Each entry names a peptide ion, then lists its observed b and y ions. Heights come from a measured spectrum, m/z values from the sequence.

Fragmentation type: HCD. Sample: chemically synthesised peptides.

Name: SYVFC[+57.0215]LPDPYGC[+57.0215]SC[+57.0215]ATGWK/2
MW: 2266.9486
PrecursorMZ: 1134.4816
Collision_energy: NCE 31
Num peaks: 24
147.113 40 y1
251.103 400 b2
333.192 30 y2
350.171 420 b3
390.214 90 y3
491.261 80 y4
497.239 110 b4
562.298 60 y5
643.768 110 y11++
657.270 60 b5
722.329 80 y6
749.808 100 y13++
770.354 30 b6
806.350 50 y14++
809.361 120 y7
969.392 50 y8
1026.413 230 y9
1189.476 40 y10
1286.529 999 y11
1401.556 80 y12
1498.609 809 y13
1611.693 80 y14
1771.724 60 y15
1918.792 20 y16

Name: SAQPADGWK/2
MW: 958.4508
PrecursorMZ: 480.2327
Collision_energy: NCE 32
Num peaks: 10
147.113 80 y1
159.076 290 b2
287.135 60 b3
333.192 40 y2
337.169 50 y6++
390.214 250 y3
505.241 120 y4
576.278 130 y5
673.330 999 y6
801.389 20 y7

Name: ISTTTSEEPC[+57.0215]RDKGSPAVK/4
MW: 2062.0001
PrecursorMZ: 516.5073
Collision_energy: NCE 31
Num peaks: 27
147.113 170 y1
201.123 300 b2
207.639 20 y4++
246.181 70 y2
343.713 10 y7++
405.549 110 y11+++
414.271 120 y4
491.577 10 y13+++
501.303 10 y5
520.588 90 y14+++
554.270 240 y15+++
558.325 80 y6
559.293 30 y10++
587.953 310 y16+++
591.298 10 b6
607.819 789 y11++
621.635 270 y17+++
639.639 50 b18+++
650.646 350 y18+++
672.340 290 y12++
686.420 60 y7
736.862 320 y13++
780.378 869 y14++
830.902 999 y15++
881.425 599 y16++
931.949 10 y17++
1214.631 10 y11

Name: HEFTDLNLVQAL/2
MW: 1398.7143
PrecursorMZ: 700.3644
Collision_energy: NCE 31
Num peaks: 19
132.102 270 y1
203.139 160 y2
267.109 80 b2
331.198 110 y3
372.172 60 b6++
414.177 40 b3
429.193 90 b7++
430.266 20 y4
485.735 190 b8++
515.225 30 b4
535.269 40 b9++
630.252 220 b5
634.817 60 b11++
743.336 220 b6
857.379 999 b7
970.463 789 b8
1069.531 410 b9
1197.590 80 b10
1268.627 30 b11

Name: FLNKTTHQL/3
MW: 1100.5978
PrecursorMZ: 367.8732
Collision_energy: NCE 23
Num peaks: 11
132.102 440 y1
260.160 80 y2
261.160 100 b2
364.208 90 y6++
421.230 689 y7++
421.730 270 b7++
477.772 999 y8++
498.267 110 y4
599.315 210 y5
727.410 160 y6
841.453 100 y7

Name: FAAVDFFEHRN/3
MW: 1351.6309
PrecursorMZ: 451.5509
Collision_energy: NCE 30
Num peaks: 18
133.061 170 y1
219.113 709 b2
289.162 220 y2
290.150 150 b3
351.670 170 y5++
425.204 430 y6++
426.221 619 y3
482.717 779 y7++
532.251 509 y8++
532.745 250 b9++
555.263 639 y4
567.770 739 y9++
603.289 579 y10++
702.332 709 y5
849.400 509 y6
964.427 999 y7
1063.496 80 y8
1064.484 40 b9

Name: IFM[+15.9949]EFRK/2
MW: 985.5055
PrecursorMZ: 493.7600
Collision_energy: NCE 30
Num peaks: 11
147.113 40 y1
261.160 250 b2
303.214 50 y2
363.684 240 y5++
408.195 40 b3
437.218 999 y6++
450.282 210 y3
579.325 380 y4
726.360 769 y5
840.407 20 b6
873.429 460 y6

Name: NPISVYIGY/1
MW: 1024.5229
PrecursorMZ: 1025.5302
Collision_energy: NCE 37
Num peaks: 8
182.081 39 y1
212.103 350 b2
239.103 52 y2
325.187 999 b3
352.187 26 y3
412.219 376 b4
511.287 52 b5
674.351 39 b6